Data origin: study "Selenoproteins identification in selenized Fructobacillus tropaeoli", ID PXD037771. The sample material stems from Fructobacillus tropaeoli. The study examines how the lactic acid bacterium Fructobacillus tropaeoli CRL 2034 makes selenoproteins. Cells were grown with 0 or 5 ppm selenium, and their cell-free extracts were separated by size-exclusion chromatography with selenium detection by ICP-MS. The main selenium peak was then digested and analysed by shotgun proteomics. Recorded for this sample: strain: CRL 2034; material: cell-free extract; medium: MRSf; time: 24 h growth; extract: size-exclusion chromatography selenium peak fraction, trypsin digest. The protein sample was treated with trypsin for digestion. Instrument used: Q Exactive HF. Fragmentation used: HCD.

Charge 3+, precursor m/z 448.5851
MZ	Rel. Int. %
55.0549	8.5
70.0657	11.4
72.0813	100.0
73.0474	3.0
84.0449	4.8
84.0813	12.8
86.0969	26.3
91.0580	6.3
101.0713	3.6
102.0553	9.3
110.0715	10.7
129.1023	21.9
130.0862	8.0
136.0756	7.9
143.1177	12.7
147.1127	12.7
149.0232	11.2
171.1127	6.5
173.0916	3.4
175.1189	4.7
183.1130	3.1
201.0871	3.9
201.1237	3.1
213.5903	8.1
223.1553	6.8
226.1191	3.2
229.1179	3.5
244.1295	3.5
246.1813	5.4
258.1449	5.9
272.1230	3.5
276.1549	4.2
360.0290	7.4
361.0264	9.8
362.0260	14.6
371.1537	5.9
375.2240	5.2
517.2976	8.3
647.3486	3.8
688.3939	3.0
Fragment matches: 147.1127 y1 +K, 276.1549 y2 +E, 375.2240 y3 +V, 688.3939 y6 +EAI, 171.1127 b2 +VA, 129.1023 y1-H2O, 130.0862 y1-NH3, 258.1449 y2-H2O, 143.1177 a2, 173.0916 AE-CO internal, 201.0871 AE internal, 201.1237 VE-CO internal, 229.1179 VE internal, 244.1295 DK internal, 72.0813 imm. V, 84.0449 imm. E-H2O, 84.0813 imm. K-NH3, 86.0969 imm. L/I, 102.0553 imm. E
Match: VAEDKIEAIVEK
Assignment confidence: very likely
Mods: none
Molecular formula: C59H102N14O21
Monoisotopic mass: 1342.7344 Da
Explained intensity: 63%
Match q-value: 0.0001
Source protein: S-adenosylmethionine synthase (metK, A0ABN9YW27)
Residues: 323-334
Organism: Fructobacillus tropaeoli
Stretches of unproven order: V1-A2, E3-I6, E7-I9